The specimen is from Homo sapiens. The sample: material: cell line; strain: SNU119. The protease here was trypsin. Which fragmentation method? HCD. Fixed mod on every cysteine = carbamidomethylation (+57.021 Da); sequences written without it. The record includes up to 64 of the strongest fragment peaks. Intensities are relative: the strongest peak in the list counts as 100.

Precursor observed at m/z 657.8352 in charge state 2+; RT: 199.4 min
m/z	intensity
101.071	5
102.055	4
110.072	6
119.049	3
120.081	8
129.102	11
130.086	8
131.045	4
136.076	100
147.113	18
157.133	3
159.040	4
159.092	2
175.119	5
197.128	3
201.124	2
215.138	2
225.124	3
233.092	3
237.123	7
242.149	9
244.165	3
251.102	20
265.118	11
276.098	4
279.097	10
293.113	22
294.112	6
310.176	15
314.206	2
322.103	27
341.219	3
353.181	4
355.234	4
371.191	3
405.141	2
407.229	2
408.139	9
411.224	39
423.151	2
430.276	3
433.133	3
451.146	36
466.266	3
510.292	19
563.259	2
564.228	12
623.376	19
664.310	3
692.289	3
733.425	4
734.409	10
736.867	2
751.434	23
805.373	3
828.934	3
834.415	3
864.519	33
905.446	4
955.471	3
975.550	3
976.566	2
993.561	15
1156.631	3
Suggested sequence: [Carbamyl]-DYELQLVTYK [very high, 99%]
PTMs: carbamylation on the N-terminus; Molecular formula: C60H91N13O20; Calculated mass: 1313.6503 Da; Precursor error: +4.2 ppm; Share of listed intensity explained: 81%; Bond coverage: 9 of 9; Protein match: Plectin (PLEC, Q15149); Species: Homo sapiens; Observed mass: 1313.656 Da; Stretches of unproven order: none
Peak assignments:
y1	147.113
y2	310.176
y3	411.224
y4	510.292
y5	623.376
y6	751.434
y7	864.519
y8	993.561
y9	1156.631
b1	159.040
b2	322.103
b3	451.146
b4	564.228
b5	692.289
b6	805.373
y1-H2O	129.102
y1-NH3	130.086
y6-H2O	733.425
y6-NH3	734.409
y8-H2O	975.550
b3-H2O	433.133
a1	131.045
a2	294.112
a3	423.151
int(VT)	201.124
int(TY-CO)	237.123
int(LQ)	242.149
int(TY)	265.118
int(YE)	293.113
int(LVT)	314.206
int(QLV)	341.219
int(ELQ-H2O)	353.181
int(LQL)	355.234
int(ELQ)	371.191
imm(Q)	101.071
imm(E)	102.055
imm(Y)	136.076
Another precursor seems to contribute: GVM[Oxidation]ISHSNIIAGITGMAER (3+, m/z 658.34): y1 175.119, y5 563.259, y6 664.310, y8 834.415, y9 905.446, b9 955.471